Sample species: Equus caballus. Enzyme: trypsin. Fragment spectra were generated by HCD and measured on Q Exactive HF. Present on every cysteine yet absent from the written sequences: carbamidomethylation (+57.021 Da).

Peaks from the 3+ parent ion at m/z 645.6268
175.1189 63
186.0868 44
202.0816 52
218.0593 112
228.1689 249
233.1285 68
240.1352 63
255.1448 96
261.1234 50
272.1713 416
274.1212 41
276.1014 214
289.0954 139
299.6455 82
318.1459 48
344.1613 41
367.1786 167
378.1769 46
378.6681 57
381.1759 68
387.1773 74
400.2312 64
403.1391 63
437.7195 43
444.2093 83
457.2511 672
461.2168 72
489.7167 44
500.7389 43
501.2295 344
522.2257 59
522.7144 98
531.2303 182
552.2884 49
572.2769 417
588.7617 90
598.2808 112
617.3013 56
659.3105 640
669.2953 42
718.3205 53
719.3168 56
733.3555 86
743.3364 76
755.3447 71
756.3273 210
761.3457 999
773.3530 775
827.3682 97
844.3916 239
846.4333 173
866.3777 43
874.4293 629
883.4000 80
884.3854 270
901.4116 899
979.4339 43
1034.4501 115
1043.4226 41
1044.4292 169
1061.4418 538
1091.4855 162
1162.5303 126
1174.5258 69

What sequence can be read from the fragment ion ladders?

Neutral mass 1933.859 Da (precursor m/z 645.6268, 3+).

Series: y; read from: C-terminus; start: water plus a proton (19.018):
y1 175.1189: +156.1011 = R
y2 272.1713: +97.0524 = P
y3 400.2312: +128.0599 = Q
y4 457.2511: +57.0199 = G
y5 572.2769: +115.0258 = D
y6 659.3105: +87.0336 = S
y7 773.3530: +114.0425 = N
y8 844.3916: +71.0386 = A
y9 901.4116: +57.0200 = G
y10 1061.4418: +160.0302 = C(+57.02)
y11 1174.5258: +113.0840 = L/I
Last y ion to whole peptide (MH+): 760.34 = an open gap

The b ions, taken from the N-terminus, build up from a proton (1.007):
b ion 444.2093: +443.2020 = an open gap
b ion 501.2295: +57.0202 = G
b ion 598.2808: +97.0513 = P
b ion 761.3457: +163.0649 = Y
b ion 874.4293: +113.0836 = L/I
b ion 1034.4501: +160.0208 = C(+57.02)
b ion 1091.4855: +57.0354 = G
b ion 1162.5303: +71.0448 = A

Combined: (443.2020 Da)GPYLCGANSDGQPR. These steps give only the mass of each gap. Read L as L or I.

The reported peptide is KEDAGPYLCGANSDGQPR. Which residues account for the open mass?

KEDA accounts for the 443.2020 gap (calc. 443.202).
Whole peptide: calculated 1933.859 Da, measured 1933.859.

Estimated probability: 99%
Assigned peaks:
mz,ion
175.12,y1
272.17,y2
400.23,y3
457.25,y4
572.28,y5
659.31,y6
773.35,y7
387.18,y7++
844.39,y8
901.41,y9
1061.44,y10
531.23,y10++
1174.53,y11
669.30,y12++
444.21,b4
501.23,b5
598.28,b6
299.65,b6++
761.35,b7
381.18,b7++
874.43,b8
437.72,b8++
1034.45,b9
1091.49,b10
1162.53,b11
255.14,y2-NH3
755.34,y7-H2O
756.33,y7-NH3
378.18,y7-H2O++
378.67,y7-NH3++
827.37,y8-NH3
883.40,y9-H2O
884.39,y9-NH3
1043.42,y10-H2O
522.23,y10-H2O++
522.71,y10-NH3++
240.14,b2-H2O
743.34,b7-H2O
733.36,a7
846.43,a8
186.09,int(AN)
202.08,int(NS)
218.06,int(CG)
233.13,int(PY-CO)
261.12,int(PY)
274.12,int(LC)
289.10,int(CGA)
318.15,int(GPY)
403.14,int(CGAN)